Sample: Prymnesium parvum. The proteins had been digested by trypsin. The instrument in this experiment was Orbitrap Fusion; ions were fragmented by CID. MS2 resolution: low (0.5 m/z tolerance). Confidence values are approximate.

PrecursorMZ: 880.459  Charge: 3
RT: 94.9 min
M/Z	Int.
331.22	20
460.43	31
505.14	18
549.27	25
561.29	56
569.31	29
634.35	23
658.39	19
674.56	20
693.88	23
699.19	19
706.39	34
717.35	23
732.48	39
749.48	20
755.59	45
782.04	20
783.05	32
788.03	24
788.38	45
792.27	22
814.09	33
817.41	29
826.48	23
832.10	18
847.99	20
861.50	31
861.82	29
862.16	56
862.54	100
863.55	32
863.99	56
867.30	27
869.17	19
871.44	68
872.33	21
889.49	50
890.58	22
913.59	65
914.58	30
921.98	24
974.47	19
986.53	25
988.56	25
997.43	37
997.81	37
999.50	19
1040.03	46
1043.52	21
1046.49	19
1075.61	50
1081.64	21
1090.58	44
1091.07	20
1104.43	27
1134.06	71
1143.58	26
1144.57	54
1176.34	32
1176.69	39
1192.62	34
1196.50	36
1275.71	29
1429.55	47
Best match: VRPADFVQPADGPITSVTNLTSTPR
Estimated confidence: very strong, 99%
Formula: C115H187N33O38; Monoisotopic mass: 2638.3715 Da; Matched intensity: 47%; Backbone bonds with an ion: 15 of 24; Organism: Prymnesium parvum; Measured neutral mass: 2638.355 Da; Stretches of unproven order: V1-R2, A4-Q8, P9-A10, P13-I14, T23-R25
Fragment annotation: 460.43 y4, 561.29 y5, 674.56 y6, 788.38 y7, 889.49 y8, 988.56 y9, 1075.61 y10, 1176.69 y11, 693.88 y13 2+, 863.99 y17 2+, 1144.57 y22 2+, 1192.62 y23 2+, 913.59 b8, 1081.64 b10, 1196.50 b11, 732.48 b14 2+, 783.05 b15 2+, 826.48 b16 2+, 1040.03 b20 2+, 1090.58 b21 2+, 1134.06 b22 2+, 817.41 b16-H2O 2+, 974.47 b19-H2O 2+, 658.39 a6, 867.30 b17-H2O 2+ or b17-NH3 2+, 890.58 y8 isotope, 914.58 b8 isotope